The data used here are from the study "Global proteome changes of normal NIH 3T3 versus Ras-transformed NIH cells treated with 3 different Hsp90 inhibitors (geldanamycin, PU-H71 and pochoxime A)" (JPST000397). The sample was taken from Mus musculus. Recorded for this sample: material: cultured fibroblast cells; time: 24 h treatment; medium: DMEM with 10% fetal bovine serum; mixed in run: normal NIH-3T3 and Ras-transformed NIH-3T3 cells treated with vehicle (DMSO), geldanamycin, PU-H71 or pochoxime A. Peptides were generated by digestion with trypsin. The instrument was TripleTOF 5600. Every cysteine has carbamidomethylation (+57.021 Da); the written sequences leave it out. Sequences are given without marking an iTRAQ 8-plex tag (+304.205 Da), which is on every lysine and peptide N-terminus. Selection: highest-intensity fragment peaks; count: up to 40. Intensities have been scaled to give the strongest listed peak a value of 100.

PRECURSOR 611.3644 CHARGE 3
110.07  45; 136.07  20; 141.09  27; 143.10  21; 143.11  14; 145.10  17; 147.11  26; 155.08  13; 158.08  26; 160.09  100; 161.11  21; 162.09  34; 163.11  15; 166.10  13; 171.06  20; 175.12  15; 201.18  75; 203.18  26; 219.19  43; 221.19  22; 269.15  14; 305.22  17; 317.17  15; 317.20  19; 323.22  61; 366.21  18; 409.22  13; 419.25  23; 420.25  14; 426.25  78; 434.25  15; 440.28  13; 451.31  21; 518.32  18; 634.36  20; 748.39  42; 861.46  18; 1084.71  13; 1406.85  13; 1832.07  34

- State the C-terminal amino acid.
  Arginine, R.

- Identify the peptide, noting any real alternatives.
  NVDDILKPPGR (firm)

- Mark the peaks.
  y4 426.25
y7 1084.71
b1 419.25
b2 518.32
b4 748.39
b5 861.46
b7 1406.85
y4-NH3 409.22
prec 1832.07

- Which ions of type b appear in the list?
  b1, b2, b4, b5 and b7.